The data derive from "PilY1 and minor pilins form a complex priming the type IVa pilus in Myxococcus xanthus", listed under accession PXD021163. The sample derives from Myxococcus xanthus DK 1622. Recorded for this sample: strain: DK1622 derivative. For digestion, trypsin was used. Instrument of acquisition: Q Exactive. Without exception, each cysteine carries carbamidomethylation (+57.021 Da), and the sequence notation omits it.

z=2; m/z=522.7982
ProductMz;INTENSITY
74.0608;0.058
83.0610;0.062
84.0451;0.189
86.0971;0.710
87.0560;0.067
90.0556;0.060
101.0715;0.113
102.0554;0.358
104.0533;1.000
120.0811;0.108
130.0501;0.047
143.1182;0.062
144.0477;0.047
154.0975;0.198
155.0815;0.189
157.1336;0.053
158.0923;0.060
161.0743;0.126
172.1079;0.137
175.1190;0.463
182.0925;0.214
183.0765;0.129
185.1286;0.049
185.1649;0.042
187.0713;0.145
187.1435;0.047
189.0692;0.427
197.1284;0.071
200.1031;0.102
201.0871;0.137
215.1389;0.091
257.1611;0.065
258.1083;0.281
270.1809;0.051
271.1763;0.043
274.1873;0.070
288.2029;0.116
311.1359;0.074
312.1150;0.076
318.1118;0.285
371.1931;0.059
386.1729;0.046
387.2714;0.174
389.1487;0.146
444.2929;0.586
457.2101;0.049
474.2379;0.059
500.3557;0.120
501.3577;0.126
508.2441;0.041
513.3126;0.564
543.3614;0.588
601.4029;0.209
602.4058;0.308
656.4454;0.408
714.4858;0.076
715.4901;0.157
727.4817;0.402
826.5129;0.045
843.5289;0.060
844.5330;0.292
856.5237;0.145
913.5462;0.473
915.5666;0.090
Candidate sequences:
1. MGEALVGLVR, 0.99
Modifications: none; Monoisotopic mass: 1043.5798 Da; Precursor mass error: +2.0 ppm; Intensity explained: 64%; Bond coverage: 9 of 9; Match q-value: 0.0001; From protein: Uncharacterized protein (MXAN_5488, Q1D142); Residues: 546-555; Species: Myxococcus xanthus; Order not fixed by the main ion series: none
Fragment annotation:
175.1190 → y1 +R
274.1873 → y2 +V
387.2714 → y3 +L
444.2929 → y4 +G
543.3614 → y5 +V
656.4454 → y6 +L
727.4817 → y7 +A
856.5237 → y8 +E
913.5462 → y9 +G
189.0692 → b2 +MG
318.1118 → b3 +E
389.1487 → b4 +A
158.0923 → y1-NH3
257.1611 → y2-NH3
161.0743 → a2
157.1336 → internal-AL-CO
183.0765 → internal-EA-H2O
185.1286 → internal-AL
187.0713 → internal-GE
201.0871 → internal-EA
258.1083 → internal-GEA
270.1809 → internal-LVG
371.1931 → internal-GEAL
84.0451 → imm. E-H2O
86.0971 → imm. L/I
102.0554 → imm. E
104.0533 → imm. M
Looks chimeric with: QAELTLVLR [z=2] - b2 200.1031, y2 288.2029, y4 500.3557, y5 601.4029, y6 714.4858, y7 843.5289